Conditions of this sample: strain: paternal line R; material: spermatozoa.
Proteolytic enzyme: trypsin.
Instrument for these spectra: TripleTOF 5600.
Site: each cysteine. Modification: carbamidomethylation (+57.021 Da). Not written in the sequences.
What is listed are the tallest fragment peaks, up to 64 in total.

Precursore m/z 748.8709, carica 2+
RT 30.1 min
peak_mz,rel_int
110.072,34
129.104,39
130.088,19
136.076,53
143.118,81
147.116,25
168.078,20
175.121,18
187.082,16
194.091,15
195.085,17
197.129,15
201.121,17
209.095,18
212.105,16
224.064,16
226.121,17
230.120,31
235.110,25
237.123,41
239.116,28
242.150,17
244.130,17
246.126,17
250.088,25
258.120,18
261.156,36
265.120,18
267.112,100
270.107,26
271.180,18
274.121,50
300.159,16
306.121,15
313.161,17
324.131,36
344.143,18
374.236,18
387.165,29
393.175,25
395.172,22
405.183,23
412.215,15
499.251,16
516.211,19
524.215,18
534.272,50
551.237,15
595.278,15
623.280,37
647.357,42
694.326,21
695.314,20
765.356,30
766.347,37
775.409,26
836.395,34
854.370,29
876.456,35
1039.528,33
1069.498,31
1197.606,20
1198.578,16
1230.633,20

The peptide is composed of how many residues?
13 residues long.

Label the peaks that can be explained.
143.118 is a2, 136.076 is Y immonium, 534.272 is y4, 647.357 is y5, 129.104 is y1-H2O, 261.156 is y2, 876.456 is y7, 1039.528 is y8, 775.409 is y6, 393.175 is YTQ internal, 147.116 is y1, 1197.606 is y10, 130.088 is y1-NH3, 374.236 is y3, 244.130 is y2-NH3, 300.159 is b3

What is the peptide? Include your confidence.
* GIEGTYTQLCINK: very strong

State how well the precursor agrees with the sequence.
Expected m/z 748.8743; deviation -4.6 ppm.

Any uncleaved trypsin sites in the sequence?
No missed sites.

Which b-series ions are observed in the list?
b3.